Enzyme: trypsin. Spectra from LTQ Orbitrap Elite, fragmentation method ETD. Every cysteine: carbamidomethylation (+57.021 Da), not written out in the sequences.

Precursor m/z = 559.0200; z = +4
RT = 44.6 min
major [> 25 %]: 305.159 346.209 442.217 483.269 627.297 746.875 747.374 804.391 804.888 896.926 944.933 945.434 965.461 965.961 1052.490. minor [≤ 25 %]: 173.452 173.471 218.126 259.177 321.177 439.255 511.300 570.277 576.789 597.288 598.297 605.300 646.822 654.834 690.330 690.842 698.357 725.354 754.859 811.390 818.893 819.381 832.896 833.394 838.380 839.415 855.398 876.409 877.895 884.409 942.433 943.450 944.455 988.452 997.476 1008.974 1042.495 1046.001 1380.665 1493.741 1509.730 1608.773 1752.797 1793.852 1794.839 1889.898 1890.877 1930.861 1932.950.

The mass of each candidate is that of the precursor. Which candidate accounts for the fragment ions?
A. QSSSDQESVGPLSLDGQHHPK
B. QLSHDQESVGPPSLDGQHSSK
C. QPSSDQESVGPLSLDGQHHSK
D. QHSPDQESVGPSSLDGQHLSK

B, namely QLSHDQESVGPPSLDGQHSSK.

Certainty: 99%
Peak annotations:
z2: 218.126
c2: 259.177
z3: 305.159
y3: 321.177
c3: 346.209
z4: 442.217
c4: 483.269
z5: 570.277
z12++: 597.288
c5: 598.297
z6: 627.297
c12++: 646.822
c13++: 690.330
c14++: 746.875
c14++ isotope: 747.374
z15++: 754.859
c15++: 804.391
c15++ isotope: 804.888
z16++: 818.893
c16++: 832.896
c16++ isotope: 833.394
c7: 855.398
z17++: 876.409
c17++: 896.926
c8: 942.433
z9+H: 943.450
z9+H isotope: 944.455
z18++: 944.933
z18++ isotope: 945.434
c18++: 965.461
c18++ isotope: 965.961
z19++: 988.452
c19++: 1008.974
c20++: 1052.490
z15+H: 1509.730
z17+H: 1752.797